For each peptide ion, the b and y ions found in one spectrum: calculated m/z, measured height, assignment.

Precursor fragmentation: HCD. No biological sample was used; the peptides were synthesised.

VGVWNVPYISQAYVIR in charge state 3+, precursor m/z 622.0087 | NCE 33
1209.663 (13) (y10)
949.547 (31) (y8)
915.472 (23) (b8)
836.462 (100) (y7)
749.430 (35) (y6)
655.356 (32) (b6)
621.372 (78) (y5)
556.288 (21) (b5)
550.335 (50) (y4)
387.271 (13) (y3)
288.203 (15) (y2)
175.119 (53) (y1)
157.097 (10) (b2)

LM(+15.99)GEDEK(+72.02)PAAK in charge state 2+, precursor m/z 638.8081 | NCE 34
1163.525 (6) (y10)
1016.490 (90) (y9)
959.468 (10) (y8)
891.376 (2) (b7)
830.425 (28) (y7)
715.398 (14) (y6)
586.356 (18) (y5)
582.266 (5) (y10(2+))
562.218 (2) (b5)
447.191 (2) (b4)
386.240 (100) (y4)
318.148 (6) (b3)
289.187 (6) (y3)
261.127 (23) (b2)
218.150 (19) (y2)
147.113 (13) (y1)

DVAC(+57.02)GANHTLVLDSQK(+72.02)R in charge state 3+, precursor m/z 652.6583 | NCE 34
1510.797 (3) (y13)
1382.739 (7) (y11)
1268.696 (13) (y10)
1138.531 (3) (b11)
1131.637 (60) (y9)
1030.589 (52) (y8)
917.505 (70) (y7)
891.428 (30) (b16(2+))
818.437 (97) (y6)
755.902 (30) (y13(2+))
727.392 (2) (y12(2+))
705.353 (94) (y5)
691.873 (2) (y11(2+))
634.852 (8) (y10(2+))
590.326 (96) (y4)
503.294 (9) (y3)
503.192 (2) (b5)
409.722 (2) (y6(2+))
375.235 (13) (y2)
353.180 (2) (y5(2+))
295.666 (2) (y4(2+))
286.140 (20) (b3)
215.103 (100) (b2)
175.119 (34) (y1)

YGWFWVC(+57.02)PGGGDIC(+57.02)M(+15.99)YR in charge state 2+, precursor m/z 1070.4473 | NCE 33
987.402 (14) (y8)
839.388 (23) (b6)
740.319 (24) (b5)
554.240 (31) (b4)
407.171 (100) (b3)
338.182 (16) (y2)
221.092 (8) (b2)
175.119 (36) (y1)

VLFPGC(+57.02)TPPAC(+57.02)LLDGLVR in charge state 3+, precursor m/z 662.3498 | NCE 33
1528.761 (3) (y14)
1311.709 (7) (y12)
1210.661 (37) (y11)
1200.554 (8) (b11)
1113.609 (38) (y10)
1040.523 (10) (b10)
1016.556 (15) (y9)
945.519 (33) (y8)
886.945 (2) (y16(2+))
813.411 (4) (y15(2+))
785.488 (53) (y7)
775.381 (22) (b7)
674.333 (5) (b6)
672.404 (96) (y6)
605.834 (64) (y11(2+))
559.320 (100) (y5)
557.308 (8) (y10(2+))
473.263 (2) (y8(2+))
444.293 (88) (y4)
387.271 (3) (y3)
360.228 (9) (b3)
336.706 (1) (y6(2+))
274.187 (8) (y2)
213.160 (55) (b2)
175.119 (22) (y1)

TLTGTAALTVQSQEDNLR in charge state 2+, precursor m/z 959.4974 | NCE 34
1703.856 (8) (y16)
1602.808 (10) (y15)
1545.787 (5) (y14)
1444.739 (25) (y13)
1373.702 (47) (y12)
1302.665 (59) (y11)
1189.581 (100) (y10)
1088.533 (46) (y9)
989.465 (45) (y8)
861.406 (37) (y7)
774.374 (13) (y6)
646.315 (9) (y5)
616.330 (8) (b7)
545.293 (3) (b6)
517.273 (12) (y4)
402.246 (33) (y3)
373.208 (4) (b4)
316.187 (5) (b3)
288.203 (5) (y2)
215.139 (25) (b2)
175.119 (34) (y1)

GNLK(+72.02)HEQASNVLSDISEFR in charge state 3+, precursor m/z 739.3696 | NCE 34
1021.495 (2) (b18(2+))
839.923 (94) (b15(2+))
783.381 (100) (b14(2+))
766.373 (7) (y6)
733.368 (76) (y13(2+))
682.352 (3) (b12(2+))
651.346 (9) (y5)
576.276 (6) (b10(2+))
538.262 (17) (y4)
451.230 (2) (y3)
322.187 (1) (y2)
175.119 (28) (y1)